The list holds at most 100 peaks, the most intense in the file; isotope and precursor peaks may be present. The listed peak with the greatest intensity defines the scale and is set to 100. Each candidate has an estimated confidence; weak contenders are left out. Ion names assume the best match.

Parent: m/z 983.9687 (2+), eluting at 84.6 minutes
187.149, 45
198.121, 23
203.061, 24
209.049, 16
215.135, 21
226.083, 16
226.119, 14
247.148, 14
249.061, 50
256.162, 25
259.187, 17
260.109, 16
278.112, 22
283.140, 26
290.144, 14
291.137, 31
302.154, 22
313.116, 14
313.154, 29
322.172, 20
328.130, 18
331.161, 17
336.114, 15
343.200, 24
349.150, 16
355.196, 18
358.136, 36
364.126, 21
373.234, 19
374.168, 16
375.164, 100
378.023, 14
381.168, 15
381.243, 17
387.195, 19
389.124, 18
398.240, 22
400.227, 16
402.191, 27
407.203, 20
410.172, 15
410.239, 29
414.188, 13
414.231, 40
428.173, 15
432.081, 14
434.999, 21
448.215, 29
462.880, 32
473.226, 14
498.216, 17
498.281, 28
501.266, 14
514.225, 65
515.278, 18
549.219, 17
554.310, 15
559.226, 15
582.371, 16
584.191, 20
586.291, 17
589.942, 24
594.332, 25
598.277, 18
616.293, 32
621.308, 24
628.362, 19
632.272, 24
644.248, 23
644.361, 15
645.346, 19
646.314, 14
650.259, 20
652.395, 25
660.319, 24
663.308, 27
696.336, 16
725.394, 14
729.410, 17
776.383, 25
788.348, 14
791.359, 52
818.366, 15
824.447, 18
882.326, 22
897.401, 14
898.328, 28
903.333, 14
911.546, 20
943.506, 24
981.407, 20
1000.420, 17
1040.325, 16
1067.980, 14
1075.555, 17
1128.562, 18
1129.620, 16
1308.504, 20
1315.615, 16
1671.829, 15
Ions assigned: 256.162 is b3, 278.112 is y2, 343.200 is b4, 358.136 is y3-NH3, 375.164 is y3, 414.231 is b5, 515.278 is b6, 559.226 is y5-H2O, 628.362 is b7, 791.359 is y7, 1671.829 is b17-H2O
Suggested sequence: AALSATIFSEGQTLDSPQM (good, 90%)
PTMs: none | Elemental formula: C84H135N21O31S | Monoisotopic mass: 1965.9354 Da | Explained intensity: 17% | Bonds covered: 8 of 18

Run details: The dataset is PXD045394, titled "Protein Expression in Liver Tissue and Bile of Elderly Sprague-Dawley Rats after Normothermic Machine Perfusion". The sample comes from Rattus norvegicus. Enzymatic digestion was performed using trypsin. Source instrument: impact II.